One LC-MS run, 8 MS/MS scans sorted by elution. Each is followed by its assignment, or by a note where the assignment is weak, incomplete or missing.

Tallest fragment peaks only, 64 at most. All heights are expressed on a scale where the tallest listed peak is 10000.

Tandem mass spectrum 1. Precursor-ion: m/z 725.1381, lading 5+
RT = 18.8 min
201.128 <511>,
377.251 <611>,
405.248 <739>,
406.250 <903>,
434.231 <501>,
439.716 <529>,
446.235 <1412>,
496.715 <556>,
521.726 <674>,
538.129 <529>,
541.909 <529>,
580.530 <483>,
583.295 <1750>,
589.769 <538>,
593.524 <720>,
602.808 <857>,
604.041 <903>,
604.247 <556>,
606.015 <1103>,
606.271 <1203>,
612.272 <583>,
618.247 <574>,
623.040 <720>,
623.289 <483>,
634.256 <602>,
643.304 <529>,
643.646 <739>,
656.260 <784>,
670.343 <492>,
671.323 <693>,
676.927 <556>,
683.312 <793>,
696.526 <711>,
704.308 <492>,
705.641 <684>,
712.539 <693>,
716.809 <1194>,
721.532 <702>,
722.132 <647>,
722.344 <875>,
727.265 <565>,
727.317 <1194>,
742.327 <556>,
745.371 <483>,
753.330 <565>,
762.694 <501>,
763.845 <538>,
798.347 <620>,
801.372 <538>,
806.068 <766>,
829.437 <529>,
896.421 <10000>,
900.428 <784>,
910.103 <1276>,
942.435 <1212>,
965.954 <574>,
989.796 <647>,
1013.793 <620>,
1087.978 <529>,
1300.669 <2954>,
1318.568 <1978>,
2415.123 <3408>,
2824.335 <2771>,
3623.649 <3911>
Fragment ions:
446.235  y4
583.295  y5
896.421  y8
1300.669  y12
434.231  y12+++
2824.335  y26
656.260  b6
727.317  b7
798.347  b8
1013.793  b29+++
439.716  y8-H2O++
721.532  parent-H2O^5
405.248  int(PPPI)
Peptide: M[Oxidation]PGPEQAAPQADPHAGHHMHHAPPPIPTDHAAER
Match probability: 55%
Observed mass: 3620.654 Da

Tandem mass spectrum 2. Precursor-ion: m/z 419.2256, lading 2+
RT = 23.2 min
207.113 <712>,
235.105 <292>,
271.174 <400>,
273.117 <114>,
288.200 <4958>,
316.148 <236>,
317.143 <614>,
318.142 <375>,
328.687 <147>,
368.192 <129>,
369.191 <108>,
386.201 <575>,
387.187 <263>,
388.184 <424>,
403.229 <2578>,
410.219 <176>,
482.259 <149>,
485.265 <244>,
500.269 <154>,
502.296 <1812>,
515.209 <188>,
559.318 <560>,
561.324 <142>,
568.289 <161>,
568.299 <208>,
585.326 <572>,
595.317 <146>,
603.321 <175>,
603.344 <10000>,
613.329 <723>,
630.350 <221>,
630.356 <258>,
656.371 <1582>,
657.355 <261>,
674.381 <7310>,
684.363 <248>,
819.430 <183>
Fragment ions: -
Peptide: no peptide assigned
Observed mass: 836.437 Da

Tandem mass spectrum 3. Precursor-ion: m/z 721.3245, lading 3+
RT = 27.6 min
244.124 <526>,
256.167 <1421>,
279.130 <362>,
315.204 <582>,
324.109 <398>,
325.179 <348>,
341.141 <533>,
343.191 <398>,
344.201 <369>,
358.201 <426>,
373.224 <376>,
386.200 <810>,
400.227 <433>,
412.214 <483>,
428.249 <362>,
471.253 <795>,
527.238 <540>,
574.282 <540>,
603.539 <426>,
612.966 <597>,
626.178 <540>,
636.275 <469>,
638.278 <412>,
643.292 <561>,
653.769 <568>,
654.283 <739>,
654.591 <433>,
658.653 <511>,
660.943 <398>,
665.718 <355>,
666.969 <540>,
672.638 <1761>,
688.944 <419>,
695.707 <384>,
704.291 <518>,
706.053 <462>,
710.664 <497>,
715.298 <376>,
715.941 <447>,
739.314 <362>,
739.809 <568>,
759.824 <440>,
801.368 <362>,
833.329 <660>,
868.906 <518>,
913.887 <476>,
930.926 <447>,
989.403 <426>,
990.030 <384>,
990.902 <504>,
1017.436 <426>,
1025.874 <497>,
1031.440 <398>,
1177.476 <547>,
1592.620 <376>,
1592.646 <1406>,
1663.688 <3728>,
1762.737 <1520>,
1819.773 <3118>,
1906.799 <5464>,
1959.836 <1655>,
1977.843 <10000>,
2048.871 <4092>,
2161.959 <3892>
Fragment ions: -
Peptide: unassigned
Observed mass: 2160.952 Da

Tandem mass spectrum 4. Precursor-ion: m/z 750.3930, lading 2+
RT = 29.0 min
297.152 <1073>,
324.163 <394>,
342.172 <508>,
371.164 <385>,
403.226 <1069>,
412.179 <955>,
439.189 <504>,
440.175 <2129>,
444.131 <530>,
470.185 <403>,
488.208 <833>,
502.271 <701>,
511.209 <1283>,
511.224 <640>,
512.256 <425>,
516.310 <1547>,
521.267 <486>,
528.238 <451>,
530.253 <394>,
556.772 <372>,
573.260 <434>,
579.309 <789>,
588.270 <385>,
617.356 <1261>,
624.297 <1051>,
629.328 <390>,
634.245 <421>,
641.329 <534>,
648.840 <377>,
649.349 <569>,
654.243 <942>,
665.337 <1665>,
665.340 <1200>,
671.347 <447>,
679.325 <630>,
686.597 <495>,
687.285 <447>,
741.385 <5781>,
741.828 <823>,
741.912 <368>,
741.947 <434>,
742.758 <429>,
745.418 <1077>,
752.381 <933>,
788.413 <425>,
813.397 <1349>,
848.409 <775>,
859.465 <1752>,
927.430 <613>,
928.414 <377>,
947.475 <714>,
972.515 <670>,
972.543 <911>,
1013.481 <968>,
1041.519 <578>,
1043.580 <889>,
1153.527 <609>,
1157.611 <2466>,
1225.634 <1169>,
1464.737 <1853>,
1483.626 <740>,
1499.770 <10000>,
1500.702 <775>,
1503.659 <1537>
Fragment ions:
403.226  y3
516.310  y4
617.356  y5
745.418  y6
859.465  y7
972.543  y8
1043.580  y9
629.328  y11++
342.172  b4
528.238  b6
641.329  b7
648.840  y12-H2O++
649.349  y12-NH3++
324.163  b4-H2O
439.189  b5-H2O
440.175  b5-NH3
511.209  b6-NH3
624.297  b7-NH3
741.385  parent-H2O++
1499.770  parent
Peptide: QGGVDALNQTIVER
Match probability: 99%
Modifications: none | Chemical formula: C62H106N20O23 | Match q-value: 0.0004 | Protein's organism: Caulobacter vibrioides | Observed mass: 1498.771 Da | Stretches of unproven order: Q1-G3, V12-R14

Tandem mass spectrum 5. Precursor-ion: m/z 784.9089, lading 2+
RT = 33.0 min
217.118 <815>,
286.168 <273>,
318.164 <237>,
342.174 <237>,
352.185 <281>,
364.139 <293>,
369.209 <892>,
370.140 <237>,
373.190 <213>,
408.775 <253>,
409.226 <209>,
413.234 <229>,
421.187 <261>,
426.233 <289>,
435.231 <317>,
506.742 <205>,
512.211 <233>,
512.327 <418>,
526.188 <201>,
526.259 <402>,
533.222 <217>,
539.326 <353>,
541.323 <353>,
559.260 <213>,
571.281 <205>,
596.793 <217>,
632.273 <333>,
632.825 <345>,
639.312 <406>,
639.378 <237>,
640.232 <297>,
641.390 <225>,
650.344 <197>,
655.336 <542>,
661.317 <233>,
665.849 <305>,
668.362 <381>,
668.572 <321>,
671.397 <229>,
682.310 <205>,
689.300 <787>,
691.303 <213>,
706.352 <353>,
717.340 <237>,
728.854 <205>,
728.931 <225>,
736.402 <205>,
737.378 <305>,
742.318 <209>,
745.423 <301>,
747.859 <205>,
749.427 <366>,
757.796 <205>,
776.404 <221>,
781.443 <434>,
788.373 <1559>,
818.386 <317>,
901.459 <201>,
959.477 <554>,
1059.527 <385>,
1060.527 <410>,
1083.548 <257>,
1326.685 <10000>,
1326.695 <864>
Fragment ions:
421.187  y4
689.300  y7
788.373  y8
901.459  y9
1059.527  y11
1326.685  y14
668.362  b7
781.443  b8
655.336  y14-NH3++
776.404  parent-NH3++
426.233  int(PGLTG)
1060.527  y11 isotope
Peptide: IEPGLTGIVGPNGC[Carbamidomethyl]GK
Match probability: 90%
Modifications: carbamidomethylation on C14 | Chemical formula: C67H113N19O22S | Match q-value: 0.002 | Protein's organism: Caulobacter vibrioides | Observed mass: 1567.803 Da | Stretches of unproven order: I1-E2, P3-L5, T6-G7, G10-N12, G13-K16

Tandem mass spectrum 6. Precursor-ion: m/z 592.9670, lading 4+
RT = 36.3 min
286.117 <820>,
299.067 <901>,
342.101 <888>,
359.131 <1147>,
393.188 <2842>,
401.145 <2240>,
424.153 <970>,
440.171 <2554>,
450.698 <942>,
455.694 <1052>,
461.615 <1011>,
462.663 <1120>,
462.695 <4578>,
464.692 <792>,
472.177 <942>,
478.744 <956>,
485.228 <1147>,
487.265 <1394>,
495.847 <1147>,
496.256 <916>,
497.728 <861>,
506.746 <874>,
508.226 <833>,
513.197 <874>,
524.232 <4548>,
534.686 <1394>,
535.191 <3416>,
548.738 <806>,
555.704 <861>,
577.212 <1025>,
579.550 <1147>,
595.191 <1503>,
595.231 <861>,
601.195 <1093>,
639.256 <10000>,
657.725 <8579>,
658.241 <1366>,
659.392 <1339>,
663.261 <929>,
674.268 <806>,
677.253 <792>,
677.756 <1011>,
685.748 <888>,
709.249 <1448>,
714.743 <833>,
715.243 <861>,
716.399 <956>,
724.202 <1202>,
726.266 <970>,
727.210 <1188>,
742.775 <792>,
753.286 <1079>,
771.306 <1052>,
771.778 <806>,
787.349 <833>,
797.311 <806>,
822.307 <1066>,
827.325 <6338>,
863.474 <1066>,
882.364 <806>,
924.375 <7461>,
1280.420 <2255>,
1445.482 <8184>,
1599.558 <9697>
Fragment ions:
393.188  y3
524.232  y4
639.256  y5
827.325  y7
924.375  y8
462.695  y8++
534.686  b10++
657.725  b12++
1445.482  b13
771.778  b14++
1599.558  b15
753.286  y6-NH3
577.212  y10-NH3++
714.743  b13-NH3++
401.145  int(DMPG)
440.171  int(GNMH)
715.243  b13-NH3++ isotope
Peptide: DMGMGNMHHGMDMPGMDMSMR
Match probability: 90%
Modifications: none | Chemical formula: C90H145N29O30S8 | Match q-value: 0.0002 | Protein's organism: Caulobacter vibrioides | Observed mass: 2367.839 Da | Stretches of unproven order: D1-G10, M11-D12, S19-R21

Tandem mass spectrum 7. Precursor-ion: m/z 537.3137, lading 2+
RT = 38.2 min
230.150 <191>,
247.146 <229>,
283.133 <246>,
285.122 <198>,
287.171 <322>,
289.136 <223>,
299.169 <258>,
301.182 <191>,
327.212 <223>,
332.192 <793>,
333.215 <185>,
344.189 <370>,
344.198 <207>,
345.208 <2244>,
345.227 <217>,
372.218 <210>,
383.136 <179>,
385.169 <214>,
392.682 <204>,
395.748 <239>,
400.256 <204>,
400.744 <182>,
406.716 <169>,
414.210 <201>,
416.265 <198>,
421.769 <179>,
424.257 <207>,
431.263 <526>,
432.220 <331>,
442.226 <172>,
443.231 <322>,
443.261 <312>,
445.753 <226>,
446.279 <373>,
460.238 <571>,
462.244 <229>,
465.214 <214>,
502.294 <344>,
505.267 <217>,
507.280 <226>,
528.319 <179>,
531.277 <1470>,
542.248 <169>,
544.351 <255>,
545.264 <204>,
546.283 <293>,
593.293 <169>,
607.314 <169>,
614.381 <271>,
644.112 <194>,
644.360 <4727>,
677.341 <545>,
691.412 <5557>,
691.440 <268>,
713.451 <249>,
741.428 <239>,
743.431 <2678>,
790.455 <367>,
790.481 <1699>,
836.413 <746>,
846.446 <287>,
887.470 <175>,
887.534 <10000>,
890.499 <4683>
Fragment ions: -
Peptide: unidentified
Observed mass: 1072.613 Da
Some peaks fit a peptide that may have been co-isolated: AIFVIADPTK (2+, m/z 537.81): b4 431.263, y4 460.238, y5 531.277, b5 544.351, y6 644.360, y7 743.431, y8 890.499

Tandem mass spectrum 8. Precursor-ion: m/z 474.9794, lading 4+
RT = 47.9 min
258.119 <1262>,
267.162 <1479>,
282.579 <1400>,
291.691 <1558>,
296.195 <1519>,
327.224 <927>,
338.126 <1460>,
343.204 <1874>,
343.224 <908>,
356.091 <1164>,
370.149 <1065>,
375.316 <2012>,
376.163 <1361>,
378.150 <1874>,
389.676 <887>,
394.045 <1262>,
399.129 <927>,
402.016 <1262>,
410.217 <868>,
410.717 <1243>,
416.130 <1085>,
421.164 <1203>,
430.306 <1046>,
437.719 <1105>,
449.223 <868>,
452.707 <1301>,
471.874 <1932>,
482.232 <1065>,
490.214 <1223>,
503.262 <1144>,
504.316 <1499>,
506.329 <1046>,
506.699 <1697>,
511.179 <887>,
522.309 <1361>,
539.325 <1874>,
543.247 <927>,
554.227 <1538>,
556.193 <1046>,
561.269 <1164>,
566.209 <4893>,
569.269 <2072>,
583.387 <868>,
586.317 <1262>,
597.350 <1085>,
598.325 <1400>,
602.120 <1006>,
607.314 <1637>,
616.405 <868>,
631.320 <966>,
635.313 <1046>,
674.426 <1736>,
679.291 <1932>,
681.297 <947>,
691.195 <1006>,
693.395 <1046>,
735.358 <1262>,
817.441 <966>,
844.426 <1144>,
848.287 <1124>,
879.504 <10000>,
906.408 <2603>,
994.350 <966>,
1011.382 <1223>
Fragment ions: -
Peptide: none found
Observed mass: 1895.888 Da

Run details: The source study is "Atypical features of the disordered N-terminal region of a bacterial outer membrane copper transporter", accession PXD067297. The analysed material came from Caulobacter vibrioides NA1000. Recorded for this sample: strain: NA1000; medium: PYE. The digest was prepared with trypsin. Source instrument: timsTOF Pro.